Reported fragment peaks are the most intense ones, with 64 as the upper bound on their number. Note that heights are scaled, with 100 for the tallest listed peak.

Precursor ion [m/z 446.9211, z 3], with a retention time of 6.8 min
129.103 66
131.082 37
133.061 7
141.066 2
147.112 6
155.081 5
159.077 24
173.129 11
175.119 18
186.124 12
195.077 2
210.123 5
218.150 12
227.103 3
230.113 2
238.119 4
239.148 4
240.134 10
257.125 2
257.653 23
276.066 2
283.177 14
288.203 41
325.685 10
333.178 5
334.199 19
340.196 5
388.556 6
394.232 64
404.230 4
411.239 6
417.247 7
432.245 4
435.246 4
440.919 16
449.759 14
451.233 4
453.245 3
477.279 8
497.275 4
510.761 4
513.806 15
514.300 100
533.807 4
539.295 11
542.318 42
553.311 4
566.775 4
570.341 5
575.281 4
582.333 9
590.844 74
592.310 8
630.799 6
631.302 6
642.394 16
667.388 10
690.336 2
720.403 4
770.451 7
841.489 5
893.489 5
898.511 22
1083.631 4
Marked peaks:
175.119 y1
288.203 y2
417.247 y3
514.300 y4
257.653 y4++
642.394 y5
770.451 y6
841.489 y7
898.511 y8
449.759 y8++
513.806 y9++
1083.631 y10
542.318 y10++
590.844 y11++
394.232 y11+++
159.077 b2
497.275 y4-NH3
533.807 y10-NH3++
582.333 y11-NH3++
141.066 b2-H2O
238.119 b3-H2O
404.230 b9-H2O++
453.245 b10-NH3++
131.082 a2
440.919 precursor-H2O+++
155.081 internal PG
186.124 internal GK
227.103 internal PE
257.125 internal GAQ
283.177 internal PGK
340.196 internal PGKG
539.295 internal PGKGAQ
ID: GTPGKGAQKPELR
P(correct): 0.99
Competing matches: none close
Modified residues: none
Theoretical neutral mass: 1337.7415 Da
Mass error: -0.1 ppm
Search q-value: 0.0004

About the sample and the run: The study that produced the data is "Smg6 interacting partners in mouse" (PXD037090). In terms of species, the sample is from Mus musculus. The study asks how the NMD endonuclease SMG6 acts in male germ cells and whether it links to the chromatoid body and the piRNA pathway. Testis lysates from adult mice were immunoprecipitated with anti-SMG6, anti-SMG7 or rabbit IgG control, and the bound proteins were identified by mass spectrometry. Experimental condition: material: testis lysate; treatment: immunoprecipitation with anti-SMG7. Digestion was done with trypsin. MS/MS on LTQ Orbitrap Elite, fragmentation by HCD.